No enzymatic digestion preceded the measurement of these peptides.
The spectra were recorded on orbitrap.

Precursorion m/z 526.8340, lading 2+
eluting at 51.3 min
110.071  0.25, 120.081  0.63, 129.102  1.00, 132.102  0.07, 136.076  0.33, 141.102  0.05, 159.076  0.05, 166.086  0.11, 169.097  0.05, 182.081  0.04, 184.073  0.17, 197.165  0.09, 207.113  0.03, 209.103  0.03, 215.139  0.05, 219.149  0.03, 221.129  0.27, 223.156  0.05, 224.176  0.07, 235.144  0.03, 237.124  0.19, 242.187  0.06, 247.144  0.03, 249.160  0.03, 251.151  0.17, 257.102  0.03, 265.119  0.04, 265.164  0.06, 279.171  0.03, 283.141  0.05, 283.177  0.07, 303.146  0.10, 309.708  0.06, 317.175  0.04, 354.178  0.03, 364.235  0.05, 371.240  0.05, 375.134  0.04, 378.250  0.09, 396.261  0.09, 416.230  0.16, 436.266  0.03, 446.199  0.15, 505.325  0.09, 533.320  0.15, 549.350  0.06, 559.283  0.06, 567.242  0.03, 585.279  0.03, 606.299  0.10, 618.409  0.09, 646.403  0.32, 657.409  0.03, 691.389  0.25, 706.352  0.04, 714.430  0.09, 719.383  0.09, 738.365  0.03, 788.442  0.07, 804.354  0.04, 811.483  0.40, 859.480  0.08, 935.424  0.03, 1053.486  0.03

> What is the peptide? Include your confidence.
KLPGKIHLF (99%)

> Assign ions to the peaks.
{"imm. F": 120.081, "y7": 811.483, "internal-PGKIHL": 646.403, "imm. H": 110.071, "y3": 416.230, "internal-PGKIH": 533.320, "y1": 166.086, "b4": 396.261, "y6": 714.430, "b4-H2O": 378.250, "internal-PGK": 283.177, "b2-H2O": 224.176, "b2": 242.187, "internal-IHL": 364.235, "y5": 657.409, "internal-GKIH": 436.266, "y2": 279.171}

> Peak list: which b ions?
b2 and b4.

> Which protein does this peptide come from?
Rho GTPase-activating protein 29 (ARHGAP29, Q52LW3), residues 661 to 669.

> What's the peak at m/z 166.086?
m/z 166.086 is assigned as y1, that is, the last residue (F), charge 1+.

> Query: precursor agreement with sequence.
The calculated m/z is 526.8344, so the error is -0.7 ppm.